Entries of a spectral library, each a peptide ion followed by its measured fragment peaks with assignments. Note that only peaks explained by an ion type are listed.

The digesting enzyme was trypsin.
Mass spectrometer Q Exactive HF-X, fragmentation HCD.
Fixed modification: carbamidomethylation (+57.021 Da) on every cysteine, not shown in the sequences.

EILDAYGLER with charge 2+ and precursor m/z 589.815
1) {936.490, 702} = y8
2) {823.405, 779} = y7
3) {708.376, 545} = y6
4) {637.340, 495} = y5
5) {524.279, 51} = b5-H2O
6) {474.273, 452} = y4
7) {453.241, 177} = b4-H2O
8) {338.212, 96} = b3-H2O
9) {304.167, 50} = y2
10) {300.159, 85} = internal-LDA
11) {243.137, 344} = b2
12) {229.121, 238} = internal-LD
13) {227.178, 59} = internal-IL
14) {225.126, 122} = b2-H2O
15) {215.142, 1000} = a2
16) {201.125, 64} = internal-LD-CO
17) {199.183, 93} = internal-IL-CO
18) {175.121, 149} = y1
19) {136.077, 83} = Y immonium
20) {102.057, 95} = a1
Certainty: very strong